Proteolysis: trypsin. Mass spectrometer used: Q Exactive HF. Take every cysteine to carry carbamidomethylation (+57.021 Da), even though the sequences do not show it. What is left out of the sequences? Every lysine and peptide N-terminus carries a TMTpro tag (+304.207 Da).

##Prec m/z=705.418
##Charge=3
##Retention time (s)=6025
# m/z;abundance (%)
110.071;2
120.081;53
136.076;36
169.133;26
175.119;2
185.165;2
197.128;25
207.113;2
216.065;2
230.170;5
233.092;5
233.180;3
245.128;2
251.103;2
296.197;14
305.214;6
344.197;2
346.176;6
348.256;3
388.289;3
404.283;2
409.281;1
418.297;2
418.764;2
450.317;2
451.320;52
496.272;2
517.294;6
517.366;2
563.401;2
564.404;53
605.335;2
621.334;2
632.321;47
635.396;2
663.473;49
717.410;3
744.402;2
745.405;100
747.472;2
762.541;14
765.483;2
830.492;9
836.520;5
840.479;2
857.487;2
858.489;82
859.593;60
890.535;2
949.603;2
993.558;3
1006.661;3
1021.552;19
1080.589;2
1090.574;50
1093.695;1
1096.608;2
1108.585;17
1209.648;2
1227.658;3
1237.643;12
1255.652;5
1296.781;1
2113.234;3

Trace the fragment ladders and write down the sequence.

For the precursor at m/z 705.418 in charge state 3+, the neutral mass is 2113.232 Da.

y ions in order from the C-terminus, measured from water plus a proton (19.018):
y1 451.320: +432.302 = K(+304.21)
y2 564.404: +113.084 = L/I
y3 663.473: +99.069 = V
y4 762.541: +99.068 = V
y5 859.593: +97.052 = P
y6 1006.661: +147.068 = F
y7 1093.695: +87.034 = S
Subtract the last y ion from the whole peptide (MH+): 1020.54 = a stretch of undetermined residues

b series, read from the N-terminus, beginning at a proton (1.007):
b2 517.294: +516.287 = a gap that could be D + P, after taking off the terminal +304.21
b3 632.321: +115.027 = D
b4 745.405: +113.084 = L/I
b5 858.489: +113.084 = L/I
b6 1021.552: +163.063 = Y
b7 1108.585: +87.033 = S
b8 1255.652: +147.067 = F

Result: <gap 516.287>DLLYSFPVVLK, incomplete where a mass is shown. L stands for leucine or isoleucine, which have the same mass.

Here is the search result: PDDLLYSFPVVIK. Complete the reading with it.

(+304.21)-PD accounts for the 516.287 gap (calc. 516.287).
Calculated mass 2113.232 Da; observed 2113.232 Da.

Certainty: 0.99
Interpreted peaks:
* 120.081 = imm. F
* 136.076 = imm. Y
* 169.133 = internal PV-CO
* 197.128 = internal PV
* 233.092 = internal YS-H2O
* 245.128 = internal FP
* 251.103 = internal YS
* 296.197 = internal PVV
* 305.214 = whole tag
* 344.197 = internal FPV
* 409.281 = internal PVVI
* 451.320 = y1
* 517.294 = b2
* 564.404 = y2
* 632.321 = b3
* 663.473 = y3
* 717.410 = a4
* 745.405 = b4
* 762.541 = y4
* 830.492 = a5
* 840.479 = b5-H2O
* 858.489 = b5
* 859.593 = y5
* 993.558 = a6
* 1006.661 = y6
* 1021.552 = b6
* 1080.589 = a7
* 1090.574 = b7-H2O
* 1093.695 = y7
* 1108.585 = b7
* 1227.658 = a8
* 1237.643 = b8-H2O
* 1255.652 = b8